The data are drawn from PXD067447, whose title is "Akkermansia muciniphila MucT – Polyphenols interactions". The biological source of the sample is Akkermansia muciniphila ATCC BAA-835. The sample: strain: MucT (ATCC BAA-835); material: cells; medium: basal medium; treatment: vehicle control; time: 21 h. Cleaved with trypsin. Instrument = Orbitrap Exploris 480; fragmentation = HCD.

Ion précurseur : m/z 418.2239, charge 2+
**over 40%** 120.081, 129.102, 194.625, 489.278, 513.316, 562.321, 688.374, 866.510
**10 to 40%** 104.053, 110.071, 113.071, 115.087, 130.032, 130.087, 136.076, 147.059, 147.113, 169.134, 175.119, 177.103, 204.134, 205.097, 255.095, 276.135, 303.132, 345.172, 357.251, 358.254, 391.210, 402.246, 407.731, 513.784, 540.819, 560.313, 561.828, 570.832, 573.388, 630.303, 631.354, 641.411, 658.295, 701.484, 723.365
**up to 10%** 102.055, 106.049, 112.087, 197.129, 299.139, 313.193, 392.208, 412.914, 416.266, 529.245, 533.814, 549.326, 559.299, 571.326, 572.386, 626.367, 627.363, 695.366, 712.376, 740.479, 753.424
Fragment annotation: immonium F = 120.081 | y_8+ = 688.374 | y_5+ = 489.278 | y_1+ = 175.119 | y_6+ = 560.313 | b_2+ = 205.097 | y_7+ = 631.354 | a_2+ = 177.103 | b_3+ = 276.135 | y_4+ = 402.246 | immonium R-NH3 = 112.087
Matches:
1. FGAASGGIR | very strong, 99%
Mass error: -1.9 ppm
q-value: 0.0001
Protein match: ATP-grasp domain-containing protein (Amuc_0730, B2UQ32)
Taxon: Akkermansia muciniphila
Neutral mass: 834.433 Da
Order not fixed by the main ion series: G6-I8